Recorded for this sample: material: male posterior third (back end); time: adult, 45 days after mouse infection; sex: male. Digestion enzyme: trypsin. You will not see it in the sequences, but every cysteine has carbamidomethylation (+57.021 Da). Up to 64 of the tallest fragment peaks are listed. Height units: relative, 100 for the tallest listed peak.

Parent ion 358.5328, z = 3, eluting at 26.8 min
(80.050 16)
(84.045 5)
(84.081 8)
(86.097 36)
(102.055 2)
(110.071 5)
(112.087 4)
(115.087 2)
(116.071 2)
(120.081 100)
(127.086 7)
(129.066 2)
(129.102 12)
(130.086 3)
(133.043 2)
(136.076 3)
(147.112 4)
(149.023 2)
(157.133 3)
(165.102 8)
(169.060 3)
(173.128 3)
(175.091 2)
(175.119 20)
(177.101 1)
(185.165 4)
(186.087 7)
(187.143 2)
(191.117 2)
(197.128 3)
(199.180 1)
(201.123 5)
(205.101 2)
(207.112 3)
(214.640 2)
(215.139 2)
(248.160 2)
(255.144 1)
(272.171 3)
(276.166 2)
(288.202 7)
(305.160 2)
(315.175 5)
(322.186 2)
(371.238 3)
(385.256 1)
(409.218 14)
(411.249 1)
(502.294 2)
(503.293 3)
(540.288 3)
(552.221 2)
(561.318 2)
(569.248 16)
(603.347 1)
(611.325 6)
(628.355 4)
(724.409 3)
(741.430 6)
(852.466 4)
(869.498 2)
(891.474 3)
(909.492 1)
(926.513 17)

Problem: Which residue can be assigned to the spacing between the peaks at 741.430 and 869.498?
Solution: It works out to 128.068, which fits glutamine (Q) (residue mass 128.059).

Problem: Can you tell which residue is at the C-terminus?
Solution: R, that is, arginine.

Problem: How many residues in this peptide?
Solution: Its length is 9 residues.

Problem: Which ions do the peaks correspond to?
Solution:
  84.045 imm. E-H2O
  86.097 imm. L/I
  102.055 imm. E
  112.087 imm. R-NH3
  120.081 imm. F
  175.119 y1+
  177.101 a2+
  186.087 internal-GQ
  205.101 b2+
  214.640 y3++
  255.144 y2-NH3+
  272.171 y2+
  305.160 a3+
  411.249 y3-NH3+
  540.288 y4-NH3+
  611.325 y5-NH3+
  628.355 y5+
  724.409 y6-NH3+
  741.430 y6+
  852.466 y7-NH3+
  869.498 y7+
  909.492 y8-NH3+
  926.513 y8+

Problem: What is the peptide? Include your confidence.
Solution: FGQLAERPR
Assignment confidence: almost certain, 99%

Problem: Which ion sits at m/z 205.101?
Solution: The annotation at m/z 205.101 is b2+, which stands for the first 2 residues (FG), charge 1+.

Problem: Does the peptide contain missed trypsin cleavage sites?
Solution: The peptide contains none.

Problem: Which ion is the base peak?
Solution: m/z 120.081 is imm. F: the immonium ion of phenylalanine.